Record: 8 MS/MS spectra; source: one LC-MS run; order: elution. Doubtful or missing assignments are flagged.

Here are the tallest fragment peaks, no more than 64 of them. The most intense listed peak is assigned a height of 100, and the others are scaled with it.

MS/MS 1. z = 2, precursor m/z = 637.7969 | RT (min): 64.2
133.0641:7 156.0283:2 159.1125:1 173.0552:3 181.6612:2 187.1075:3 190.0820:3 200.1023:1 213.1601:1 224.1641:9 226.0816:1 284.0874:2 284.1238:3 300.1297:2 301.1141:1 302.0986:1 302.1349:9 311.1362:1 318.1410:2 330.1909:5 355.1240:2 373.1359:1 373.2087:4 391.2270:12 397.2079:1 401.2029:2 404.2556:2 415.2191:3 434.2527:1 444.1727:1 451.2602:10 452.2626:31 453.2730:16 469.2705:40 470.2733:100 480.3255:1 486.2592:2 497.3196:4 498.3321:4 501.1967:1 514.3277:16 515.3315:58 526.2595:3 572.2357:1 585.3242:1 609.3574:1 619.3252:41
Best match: VSDVLAGDEAQNG
Confidence: 90%
Calculated monoisotopic mass: 1273.5786 Da
Protein match: Exodeoxyribonuclease 7 small subunit (xseB, P9WF29)
Position in protein: 73-85
Peak annotations:
| m/z | ion |
|---|---|
| 190.0820 | y2 |
| 318.1410 | y3 |
| 187.1075 | b2 |
| 302.1349 | b3 |
| 401.2029 | b4 |
| 585.3242 | b6 |
| 173.0552 | y2-NH3 |
| 300.1297 | y3-H2O |
| 301.1141 | y3-NH3 |
| 501.1967 | y5-NH3 |
| 284.1238 | b3-H2O |
| 159.1125 | a2 |
| 373.2087 | a4 |

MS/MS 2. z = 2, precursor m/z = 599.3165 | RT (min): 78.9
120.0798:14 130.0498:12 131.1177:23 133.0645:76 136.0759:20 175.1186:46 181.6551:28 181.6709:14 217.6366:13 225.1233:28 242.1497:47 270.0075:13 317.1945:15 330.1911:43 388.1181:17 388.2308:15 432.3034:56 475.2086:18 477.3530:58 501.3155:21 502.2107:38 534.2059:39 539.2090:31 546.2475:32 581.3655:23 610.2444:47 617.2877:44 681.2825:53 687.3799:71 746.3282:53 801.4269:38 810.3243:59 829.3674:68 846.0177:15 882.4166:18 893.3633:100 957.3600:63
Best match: [Gln->pyro-Glu]-QLATNGELAAAR
Confidence: 99%
Calculated monoisotopic mass: 1196.6150 Da
Protein match: 4-aminobutyrate aminotransferase (gabT, P9WQ79)
Position in protein: 198-209
Peak annotations:
| m/z | ion |
|---|---|
| 175.1186 | y1 |
| 317.1945 | y3 |
| 388.2308 | y4 |
| 501.3155 | y5 |
| 687.3799 | y7 |
| 801.4269 | y8 |
| 225.1233 | b2 |
Likely also present: IQM[Oxidation]EAAGM[Oxidation]C[Carbamidomethyl]R (2+, m/z 599.75): b2 242.1497, y4 539.2090, y5 610.2444, y6 681.2825, y7 810.3243, y8 957.3600

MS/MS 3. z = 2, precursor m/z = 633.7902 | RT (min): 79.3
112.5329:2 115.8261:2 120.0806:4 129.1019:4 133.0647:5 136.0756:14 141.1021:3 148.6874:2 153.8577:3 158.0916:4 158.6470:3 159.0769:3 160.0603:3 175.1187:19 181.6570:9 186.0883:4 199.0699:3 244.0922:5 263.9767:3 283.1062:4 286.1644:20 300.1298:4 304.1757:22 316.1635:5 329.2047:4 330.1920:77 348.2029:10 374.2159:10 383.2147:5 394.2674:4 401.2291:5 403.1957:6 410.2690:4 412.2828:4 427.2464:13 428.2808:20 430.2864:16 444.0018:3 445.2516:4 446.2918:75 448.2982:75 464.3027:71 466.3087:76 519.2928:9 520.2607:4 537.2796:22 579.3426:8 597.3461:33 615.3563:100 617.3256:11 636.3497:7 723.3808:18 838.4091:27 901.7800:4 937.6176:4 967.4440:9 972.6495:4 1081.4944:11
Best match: ANNEDSVYAGAR
Confidence: 99%
Calculated monoisotopic mass: 1265.5636 Da
Protein match: Serine/threonine protein phosphatase PstP (pstP, P9WHW5)
Position in protein: 21-32
Peak annotations:
| m/z | ion |
|---|---|
| 175.1187 | y1 |
| 374.2159 | y4 |
| 537.2796 | y5 |
| 636.3497 | y6 |
| 723.3808 | y7 |
| 838.4091 | y8 |
| 967.4440 | y9 |
| 1081.4944 | y10 |
| 186.0883 | b2 |
| 300.1298 | b3 |
| 283.1062 | b3-NH3 |
| 158.0916 | a2 |
| 136.0756 | immonium Y |

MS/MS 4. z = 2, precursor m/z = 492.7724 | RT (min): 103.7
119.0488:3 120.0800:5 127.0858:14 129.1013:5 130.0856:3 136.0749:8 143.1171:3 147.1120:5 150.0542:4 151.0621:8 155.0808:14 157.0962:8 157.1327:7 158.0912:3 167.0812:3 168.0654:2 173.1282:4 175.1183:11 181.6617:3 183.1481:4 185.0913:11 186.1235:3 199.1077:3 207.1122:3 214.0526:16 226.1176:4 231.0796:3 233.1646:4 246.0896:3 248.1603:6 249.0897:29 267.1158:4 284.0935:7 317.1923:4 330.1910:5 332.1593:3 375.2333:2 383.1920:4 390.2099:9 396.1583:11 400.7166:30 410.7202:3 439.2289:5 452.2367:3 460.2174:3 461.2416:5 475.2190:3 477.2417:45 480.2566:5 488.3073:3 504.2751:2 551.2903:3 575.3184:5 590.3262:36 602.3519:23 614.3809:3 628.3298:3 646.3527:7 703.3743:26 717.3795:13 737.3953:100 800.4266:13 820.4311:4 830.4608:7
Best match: GPIDPTASVK
Confidence: 90%
Calculated monoisotopic mass: 983.5288 Da
Protein match: Possible bifunctional enzyme long-chain acyl-CoA synthase and lipase (Rv1683, O33185)
Position in protein: 823-832
Peak annotations:
| m/z | ion |
|---|---|
| 147.1120 | y1 |
| 602.3519 | y6 |
| 717.3795 | y7 |
| 830.4608 | y8 |
| 155.0808 | b2 |
| 383.1920 | b4 |
| 129.1013 | y1-H2O |
| 130.0856 | y1-NH3 |
| 820.4311 | b9-H2O |
| 127.0858 | a2 |
Likely also present: TM[Oxidation]FISGASR (2+, m/z 493.24): y1 175.1183, b2 249.0897, y4 390.2099, b3 396.1583, y5 477.2417, y6 590.3262, y7 737.3953

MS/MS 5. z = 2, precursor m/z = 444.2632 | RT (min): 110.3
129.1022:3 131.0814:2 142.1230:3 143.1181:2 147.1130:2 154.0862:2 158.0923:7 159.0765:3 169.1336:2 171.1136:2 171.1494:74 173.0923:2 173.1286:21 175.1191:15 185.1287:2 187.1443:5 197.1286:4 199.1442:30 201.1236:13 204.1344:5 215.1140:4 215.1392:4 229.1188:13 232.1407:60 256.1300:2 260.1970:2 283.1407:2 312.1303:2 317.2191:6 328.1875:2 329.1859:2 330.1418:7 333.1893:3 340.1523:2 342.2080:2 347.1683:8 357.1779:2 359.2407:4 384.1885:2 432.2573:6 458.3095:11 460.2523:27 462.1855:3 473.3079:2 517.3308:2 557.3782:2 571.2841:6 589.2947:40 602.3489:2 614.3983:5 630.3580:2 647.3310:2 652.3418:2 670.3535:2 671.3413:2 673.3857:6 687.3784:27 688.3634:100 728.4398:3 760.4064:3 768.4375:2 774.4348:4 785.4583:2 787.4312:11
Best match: LTAEGVIGK
Confidence: 90%
Calculated monoisotopic mass: 886.5124 Da
Protein match: Putative antitoxin VapB49 (vapB49, P9WF15)
Position in protein: 113-121
Peak annotations:
| m/z | ion |
|---|---|
| 147.1130 | y1 |
| 204.1344 | y2 |
| 317.2191 | y3 |
| 473.3079 | y5 |
| 602.3489 | y6 |
| 673.3857 | y7 |
| 774.4348 | y8 |
| 215.1392 | b2 |
| 129.1022 | y1-H2O |
| 197.1286 | b2-H2O |
| 187.1443 | a2 |

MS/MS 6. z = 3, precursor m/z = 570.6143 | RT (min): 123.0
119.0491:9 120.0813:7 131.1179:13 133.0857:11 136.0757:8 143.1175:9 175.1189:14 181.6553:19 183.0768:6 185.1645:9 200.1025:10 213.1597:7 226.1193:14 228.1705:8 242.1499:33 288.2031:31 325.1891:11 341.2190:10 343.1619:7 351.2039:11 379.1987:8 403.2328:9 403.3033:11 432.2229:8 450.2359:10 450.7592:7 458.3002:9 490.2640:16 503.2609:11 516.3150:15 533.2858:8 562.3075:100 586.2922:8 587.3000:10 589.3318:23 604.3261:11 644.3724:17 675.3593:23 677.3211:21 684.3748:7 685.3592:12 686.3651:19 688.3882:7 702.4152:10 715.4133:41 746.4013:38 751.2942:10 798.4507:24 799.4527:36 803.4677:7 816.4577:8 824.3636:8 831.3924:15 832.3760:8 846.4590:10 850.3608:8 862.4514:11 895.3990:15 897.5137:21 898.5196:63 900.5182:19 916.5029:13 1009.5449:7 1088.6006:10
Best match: AQGFGQIIAM[Oxidation]SSAAGER
Confidence: 90%
Calculated monoisotopic mass: 1708.8203 Da
Protein match: Decaprenylphosphoryl-2-keto-beta-D-erythro-pentose reductase (dprE2, P9WGS9)
Position in protein: 136-152
Peak annotations:
| m/z | ion |
|---|---|
| 175.1189 | y1 |
| 432.2229 | y4 |
| 503.2609 | y5 |
| 677.3211 | y7 |
| 824.3636 | y8 |
| 895.3990 | y9 |
| 200.1025 | b2 |
| 183.0768 | b2-NH3 |
| 120.0813 | immonium F |

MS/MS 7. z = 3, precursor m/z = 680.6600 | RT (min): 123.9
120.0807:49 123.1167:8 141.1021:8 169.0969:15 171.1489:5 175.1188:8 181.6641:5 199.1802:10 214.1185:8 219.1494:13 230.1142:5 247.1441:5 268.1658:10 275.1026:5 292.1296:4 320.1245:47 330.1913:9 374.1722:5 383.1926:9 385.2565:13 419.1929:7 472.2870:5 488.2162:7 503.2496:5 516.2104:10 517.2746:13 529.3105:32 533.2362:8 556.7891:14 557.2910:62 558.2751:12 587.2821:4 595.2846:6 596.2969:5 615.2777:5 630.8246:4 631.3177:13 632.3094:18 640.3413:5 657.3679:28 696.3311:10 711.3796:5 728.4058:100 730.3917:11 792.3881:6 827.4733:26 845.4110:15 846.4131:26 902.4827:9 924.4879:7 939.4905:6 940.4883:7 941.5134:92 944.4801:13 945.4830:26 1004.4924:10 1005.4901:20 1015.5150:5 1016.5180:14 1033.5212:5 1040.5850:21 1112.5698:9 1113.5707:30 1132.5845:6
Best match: VVADWSQSTEQITGFSER
Confidence: 60%
Peak annotations:
| m/z | ion |
|---|---|
| 175.1188 | y1 |
| 595.2846 | y5 |
| 696.3311 | y6 |
| 374.1722 | y3-NH3 |
| 792.3881 | y7-NH3 |
| 171.1489 | a2 |
| 120.0807 | immonium F |
Likely also present: VFPAVDVNPSGTR (2+, m/z 679.86): b2 247.1441, y5 517.2746, y6 631.3177, y8 845.4110, b9 939.4905, y9 944.4801, y10 1015.5150, y11 1112.5698

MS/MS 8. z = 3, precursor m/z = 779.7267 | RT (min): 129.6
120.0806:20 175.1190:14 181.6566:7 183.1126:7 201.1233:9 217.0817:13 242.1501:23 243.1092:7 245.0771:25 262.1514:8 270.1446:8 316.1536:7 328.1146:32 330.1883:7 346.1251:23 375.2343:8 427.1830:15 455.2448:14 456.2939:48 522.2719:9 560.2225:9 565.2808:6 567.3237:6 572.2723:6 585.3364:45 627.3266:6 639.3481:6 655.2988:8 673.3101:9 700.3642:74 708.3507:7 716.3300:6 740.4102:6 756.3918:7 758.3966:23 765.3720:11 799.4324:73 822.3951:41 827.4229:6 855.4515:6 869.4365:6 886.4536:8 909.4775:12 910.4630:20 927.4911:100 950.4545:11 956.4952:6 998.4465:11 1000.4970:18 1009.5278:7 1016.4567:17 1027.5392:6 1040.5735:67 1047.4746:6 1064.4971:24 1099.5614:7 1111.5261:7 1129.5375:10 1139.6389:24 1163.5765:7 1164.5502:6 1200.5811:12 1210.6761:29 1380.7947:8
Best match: LSSPVTQNVTFVNQGGWM[Oxidation]LSR
Confidence: 99%
Calculated monoisotopic mass: 2336.1583 Da
Protein match: Low molecular weight antigen MTB12 (mtb12, P9WIN7)
Position in protein: 136-156
Peak annotations:
| m/z | ion |
|---|---|
| 175.1190 | y1 |
| 262.1514 | y2 |
| 375.2343 | y3 |
| 522.2719 | y4 |
| 708.3507 | y5 |
| 765.3720 | y6 |
| 822.3951 | y7 |
| 950.4545 | y8 |
| 1064.4971 | y9 |
| 201.1233 | b2 |
| 827.4229 | b8 |
| 1027.5392 | b10 |
| 758.3966 | y7-CH4SO |
| 886.4536 | y8-CH4SO |
| 1000.4970 | y9-CH4SO |
| 1047.4746 | y9-NH3 |
| 1099.5614 | y10-CH4SO |
| 183.1126 | b2-H2O |
| 270.1446 | b3-H2O |
| 909.4775 | b9-NH3 |
| 1009.5278 | b10-H2O |
| 243.1092 | int(QGG) |
| 639.3481 | int(PVTQNV) |
| 120.0806 | immonium F |
Likely also present: DETVDLQSAGIAVIQVDEPALR (3+, m/z 780.41): b2 245.0771, b3 346.1251, y4 456.2939, b5 560.2225, y5 585.3364, y6 700.3642, y7 799.4324, y8 927.4911, b10 1016.4567, y9 1040.5735, b11 1129.5375, y10 1139.6389, b12 1200.5811, y11 1210.6761, y13 1380.7947

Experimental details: The biological source of the sample is Mycobacterium tuberculosis H37Rv. Cleaved with trypsin. The instrument used was Orbitrap Eclipse.